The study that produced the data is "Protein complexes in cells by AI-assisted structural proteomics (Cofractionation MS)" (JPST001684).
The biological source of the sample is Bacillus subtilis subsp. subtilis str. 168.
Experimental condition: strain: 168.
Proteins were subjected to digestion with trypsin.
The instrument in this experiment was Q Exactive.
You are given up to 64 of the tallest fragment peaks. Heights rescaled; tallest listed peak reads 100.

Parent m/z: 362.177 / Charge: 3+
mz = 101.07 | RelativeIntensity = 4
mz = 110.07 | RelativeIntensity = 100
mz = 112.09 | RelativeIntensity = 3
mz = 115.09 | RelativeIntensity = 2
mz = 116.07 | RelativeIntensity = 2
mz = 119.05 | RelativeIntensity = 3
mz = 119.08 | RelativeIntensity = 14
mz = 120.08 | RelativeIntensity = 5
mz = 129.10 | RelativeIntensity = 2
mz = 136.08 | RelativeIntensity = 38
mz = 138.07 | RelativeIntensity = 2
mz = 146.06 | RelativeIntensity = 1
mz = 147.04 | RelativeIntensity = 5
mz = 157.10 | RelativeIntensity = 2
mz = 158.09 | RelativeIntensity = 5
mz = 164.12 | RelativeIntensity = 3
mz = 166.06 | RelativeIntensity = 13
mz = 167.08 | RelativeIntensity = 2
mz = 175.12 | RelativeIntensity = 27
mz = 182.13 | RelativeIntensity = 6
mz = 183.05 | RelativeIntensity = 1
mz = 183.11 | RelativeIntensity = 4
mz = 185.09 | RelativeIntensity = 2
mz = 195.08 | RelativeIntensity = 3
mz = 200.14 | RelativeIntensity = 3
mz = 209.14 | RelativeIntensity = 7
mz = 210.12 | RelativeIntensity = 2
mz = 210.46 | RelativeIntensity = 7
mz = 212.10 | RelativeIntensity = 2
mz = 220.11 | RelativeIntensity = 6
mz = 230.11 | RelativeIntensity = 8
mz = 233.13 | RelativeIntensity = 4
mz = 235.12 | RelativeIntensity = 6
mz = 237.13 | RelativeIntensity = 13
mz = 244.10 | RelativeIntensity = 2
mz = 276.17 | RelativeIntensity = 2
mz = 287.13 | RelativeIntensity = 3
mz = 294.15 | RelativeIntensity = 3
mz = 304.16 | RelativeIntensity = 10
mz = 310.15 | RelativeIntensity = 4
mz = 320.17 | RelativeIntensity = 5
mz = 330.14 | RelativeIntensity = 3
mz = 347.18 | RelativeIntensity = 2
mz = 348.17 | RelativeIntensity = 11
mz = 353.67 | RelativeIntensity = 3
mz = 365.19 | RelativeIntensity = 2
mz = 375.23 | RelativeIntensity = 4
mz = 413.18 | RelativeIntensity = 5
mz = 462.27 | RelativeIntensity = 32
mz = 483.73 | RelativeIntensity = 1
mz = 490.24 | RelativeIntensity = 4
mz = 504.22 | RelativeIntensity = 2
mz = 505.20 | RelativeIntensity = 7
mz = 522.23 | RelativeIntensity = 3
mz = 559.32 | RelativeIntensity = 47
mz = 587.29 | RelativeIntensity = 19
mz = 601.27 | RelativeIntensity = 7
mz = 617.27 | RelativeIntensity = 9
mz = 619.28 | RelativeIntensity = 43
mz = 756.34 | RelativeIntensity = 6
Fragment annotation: {"imm. Q": 101.07, "imm. H": 110.07, "imm. R-NH3": 112.09, "y_1-NH3": 158.09, "y_1": 175.12, "int(VH-CO)": 209.14, "b_2-H2O": 212.10, "b_2": 230.11, "int(HP)": 235.12, "int(VH)": 237.13, "y_2-NH3": 287.13, "y_2": 304.16, "y_4++": 310.15, "int(QVH)": 365.19, "y_3-H2O": 504.22, "y_3-NH3": 505.20, "y_3": 522.23, "y_4-H2O": 601.27, "y_4": 619.28, "y_5": 756.34}
Candidates:
* TQVHPW[Dioxidation]ER | 90%
Modifications: dioxidation on W6
Elemental formula: C47H69N15O15
Theoretical neutral mass: 1083.5098 Da
Bonds covered: 6 of 7
Protein: Glutamine synthetase (glnA, P12425)
Protein positions: 430-437
Measured neutral mass: 1083.509 Da
Residues whose order the peaks leave open: T1-Q2